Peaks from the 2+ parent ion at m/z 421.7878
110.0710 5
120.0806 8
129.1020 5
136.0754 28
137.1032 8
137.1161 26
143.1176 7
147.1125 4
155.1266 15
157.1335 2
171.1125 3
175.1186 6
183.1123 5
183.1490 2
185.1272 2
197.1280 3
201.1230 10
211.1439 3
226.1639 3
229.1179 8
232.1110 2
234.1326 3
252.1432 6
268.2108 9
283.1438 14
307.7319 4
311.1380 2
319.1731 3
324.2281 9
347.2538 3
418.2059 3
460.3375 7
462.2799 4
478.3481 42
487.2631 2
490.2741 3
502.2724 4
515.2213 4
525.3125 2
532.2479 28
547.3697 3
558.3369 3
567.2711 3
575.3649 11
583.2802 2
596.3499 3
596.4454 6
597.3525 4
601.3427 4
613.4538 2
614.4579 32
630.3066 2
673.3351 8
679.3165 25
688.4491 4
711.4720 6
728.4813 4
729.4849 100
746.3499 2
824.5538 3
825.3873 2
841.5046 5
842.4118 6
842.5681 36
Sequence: IDK(+8.01)PILK(+8.01) (0.50); else LDK(+8.01)PLLK(+8.01) (0.50)
Precursor neutral mass: 841.561 Da
What each peak is (top candidate): 729.4849 = y6; 478.3481 = y4; 842.5681 = precursor; 614.4579 = y5; 137.1161 = y1-18; 155.1266 = y1; 575.3649 = b5; 201.1230 = a2; 324.2281 = PIL internal; 268.2108 = y2; 229.1179 = b2; 460.3375 = y4-18; 711.4720 = y6-18; 252.1432 = DK(+8.01) internal; 688.4491 = b6; 307.7319 = y5^2; 462.2799 = b4; 211.1439 = PI internal; 347.2538 = K(+8.01)PI internal; 547.3697 = a5; 558.3369 = b5-17; 183.1490 = PI-28 internal

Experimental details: Organism: Homo sapiens. The study identifies proteins that interact with PD-1 in Jurkat T cells expressing Twin-Strep-tagged PD-1 after contact with SILAC heavy-labelled Raji B cells, expressing or lacking PD-L1, that present the superantigen SEE. Cells were analysed before stimulation and after 2 min of stimulation, in three independent replicates. Sample details: strain: Jurkat T cells with heavy-labelled Raji B cells; material: PD-1-OST affinity-purified complexes from cell lysate; extract: Strep-Tactin affinity purification. Proteolytic enzyme: trypsin. For these measurements the instrument was Orbitrap Fusion Lumos. Multiply charged fragments may be listed at their singly charged m/z, since the data were charge-deconvoluted.